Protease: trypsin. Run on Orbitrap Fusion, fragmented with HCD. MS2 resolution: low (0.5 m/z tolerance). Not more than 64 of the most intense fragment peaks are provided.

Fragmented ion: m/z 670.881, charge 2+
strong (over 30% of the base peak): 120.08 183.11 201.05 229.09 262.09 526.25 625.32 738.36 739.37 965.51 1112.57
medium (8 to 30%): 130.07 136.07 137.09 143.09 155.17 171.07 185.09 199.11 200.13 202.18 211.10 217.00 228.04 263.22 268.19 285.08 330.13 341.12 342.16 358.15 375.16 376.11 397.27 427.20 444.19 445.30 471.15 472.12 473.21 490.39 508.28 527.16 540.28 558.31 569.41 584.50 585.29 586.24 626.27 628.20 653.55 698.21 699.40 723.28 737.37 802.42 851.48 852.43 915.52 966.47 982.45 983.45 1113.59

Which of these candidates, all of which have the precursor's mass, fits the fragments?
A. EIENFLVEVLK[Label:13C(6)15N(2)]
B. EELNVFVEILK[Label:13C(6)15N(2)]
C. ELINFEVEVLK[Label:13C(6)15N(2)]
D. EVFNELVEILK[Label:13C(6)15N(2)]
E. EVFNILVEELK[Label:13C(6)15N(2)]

The peptide is EVFNILVEELK[Label:13C(6)15N(2)] (E). A count of matched b and y ions gives 2 for A, 3 for B, 2 for C, 8 for D and 12 for E.

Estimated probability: 99%
Fragment matches: F immonium 120.08 | y1 155.17 | a2 201.05 | b2-18 211.10 | b2 229.09 | y2 268.19 | b3-18 358.15 | b3 376.11 | y3 397.27 | b4-18 472.12 | y4-18 508.28 | y4 526.25 | y4 iso1 527.16 | b5-18 585.29 | y5 625.32 | y5 iso1 626.27 | y6 738.36 | y6 iso1 739.37 | y7 851.48 | y8 965.51 | y8 iso1 966.47 | y9 1112.57 | y9 iso1 1113.59